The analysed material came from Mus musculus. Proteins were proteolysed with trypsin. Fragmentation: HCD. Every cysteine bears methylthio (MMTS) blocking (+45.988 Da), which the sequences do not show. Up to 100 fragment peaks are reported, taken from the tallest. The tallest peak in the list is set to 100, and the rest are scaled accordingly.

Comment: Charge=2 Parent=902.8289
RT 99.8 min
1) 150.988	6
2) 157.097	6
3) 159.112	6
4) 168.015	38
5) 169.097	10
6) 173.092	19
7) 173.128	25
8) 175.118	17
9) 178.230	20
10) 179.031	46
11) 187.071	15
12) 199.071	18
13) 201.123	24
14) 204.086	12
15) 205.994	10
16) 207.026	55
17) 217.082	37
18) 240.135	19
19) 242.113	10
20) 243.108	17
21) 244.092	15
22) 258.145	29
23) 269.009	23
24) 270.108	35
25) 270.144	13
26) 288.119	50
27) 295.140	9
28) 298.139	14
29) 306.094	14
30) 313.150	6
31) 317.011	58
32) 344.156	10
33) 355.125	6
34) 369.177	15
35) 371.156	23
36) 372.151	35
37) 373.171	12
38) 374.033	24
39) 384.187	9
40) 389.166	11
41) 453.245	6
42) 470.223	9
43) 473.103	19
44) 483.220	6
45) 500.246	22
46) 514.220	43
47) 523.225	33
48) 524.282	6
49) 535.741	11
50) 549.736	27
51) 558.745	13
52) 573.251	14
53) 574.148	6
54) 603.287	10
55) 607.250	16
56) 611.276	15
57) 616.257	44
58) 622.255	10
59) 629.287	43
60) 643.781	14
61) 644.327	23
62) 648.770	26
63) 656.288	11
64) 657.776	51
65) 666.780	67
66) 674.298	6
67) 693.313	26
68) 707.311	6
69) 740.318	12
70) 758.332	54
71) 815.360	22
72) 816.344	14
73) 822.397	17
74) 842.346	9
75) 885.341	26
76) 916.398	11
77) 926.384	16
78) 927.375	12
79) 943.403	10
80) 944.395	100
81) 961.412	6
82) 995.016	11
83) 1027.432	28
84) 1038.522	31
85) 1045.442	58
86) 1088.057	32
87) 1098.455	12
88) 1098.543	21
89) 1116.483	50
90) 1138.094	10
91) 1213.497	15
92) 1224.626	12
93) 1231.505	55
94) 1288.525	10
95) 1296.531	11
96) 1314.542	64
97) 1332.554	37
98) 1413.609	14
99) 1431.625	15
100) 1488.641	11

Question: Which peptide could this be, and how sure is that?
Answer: AGNEKEEGETADTVGCC (99%)

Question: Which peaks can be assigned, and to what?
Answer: y1 = 168.015, y2 = 317.011, y3 = 374.033, y4 = 473.103, y5 = 574.148, b3 = 243.108, b4 = 372.151, b5 = 500.246, b6 = 629.287, b7 = 758.332, b8 = 815.360, b9 = 944.395, b10 = 1045.442, b10++ = 523.225, b11 = 1116.483, b11++ = 558.745, b12 = 1231.505, b12++ = 616.257, b13 = 1332.554, b13++ = 666.780, b14 = 1431.625, b15 = 1488.641, b4-NH3 = 355.125, b5-NH3 = 483.220, b6-H2O = 611.276, b7-H2O = 740.318, b9-H2O = 926.384, b9-NH3 = 927.375, b10-H2O = 1027.432, b10-H2O++ = 514.220, b11-H2O++ = 549.736, b12-H2O = 1213.497, b12-H2O++ = 607.250, b13-H2O = 1314.542, b13-H2O++ = 657.776, b14-H2O = 1413.609, b14-H2O++ = 707.311, a4 = 344.156, a9 = 916.398, internal VG = 157.097, internal TA = 173.092, internal TV-CO = 173.128, internal GC-CO = 179.031, internal EG = 187.071, internal DT-H2O = 199.071, internal TV = 201.123, internal GC = 207.026, internal DT = 217.082, internal EK-H2O = 240.135, internal NE = 244.092, internal EK = 258.145, internal GET-H2O = 270.108, internal GET = 288.119, internal VGC = 306.094, internal DTVG = 373.171, internal TADT = 389.166

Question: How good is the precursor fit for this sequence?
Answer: Calculated m/z 902.8283 implies an error of +0.7 ppm.

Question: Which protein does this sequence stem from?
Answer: DNA topoisomerase 1 (Top1, Q04750), residues 491 to 507.

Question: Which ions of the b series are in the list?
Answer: b3, b4, b5, b6, b7, b8, b9, b10, b11, b12, b13, b14 and b15.

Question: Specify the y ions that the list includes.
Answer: y1, y2, y3, y4 and y5.